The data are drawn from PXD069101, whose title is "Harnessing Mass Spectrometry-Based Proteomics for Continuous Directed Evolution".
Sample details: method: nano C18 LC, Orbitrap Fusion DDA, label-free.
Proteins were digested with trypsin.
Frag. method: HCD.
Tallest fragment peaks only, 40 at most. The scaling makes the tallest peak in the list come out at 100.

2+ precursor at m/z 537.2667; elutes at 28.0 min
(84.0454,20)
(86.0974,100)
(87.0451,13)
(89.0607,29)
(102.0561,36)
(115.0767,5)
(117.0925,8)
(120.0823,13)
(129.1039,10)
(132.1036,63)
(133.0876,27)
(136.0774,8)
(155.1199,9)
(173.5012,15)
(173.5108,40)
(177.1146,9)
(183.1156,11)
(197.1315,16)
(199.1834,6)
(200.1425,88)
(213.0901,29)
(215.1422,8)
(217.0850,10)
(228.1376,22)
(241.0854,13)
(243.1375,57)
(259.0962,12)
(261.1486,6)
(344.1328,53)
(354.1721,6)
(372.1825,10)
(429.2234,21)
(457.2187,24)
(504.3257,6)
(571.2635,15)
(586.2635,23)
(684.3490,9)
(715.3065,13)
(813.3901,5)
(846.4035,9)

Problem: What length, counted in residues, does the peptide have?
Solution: The peptide is 9 residues long.

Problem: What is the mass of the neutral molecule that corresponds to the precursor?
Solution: With 1.00728 as the proton mass, (m/z − 1.00728) × 2 = 1072.519 Da.

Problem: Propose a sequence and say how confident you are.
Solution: NLPDMIEEL
Conf.: 99%

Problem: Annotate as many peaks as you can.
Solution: 84.0454: imm E-H2O | 86.0974: imm L/I | 102.0561: imm E | 132.1036: y1 | 200.1425: a2 | 213.0901: internal PD | 228.1376: b2 | 241.0854: internal EE-H2O | 243.1375: y2-H2O | 259.0962: internal EE | 261.1486: y2 | 344.1328: internal PDM | 372.1825: y3-H2O | 457.2187: internal LPDM | 571.2635: b5 | 586.2635: internal PDMIE | 684.3490: b6 | 715.3065: internal PDMIEE | 813.3901: b7 | 846.4035: y7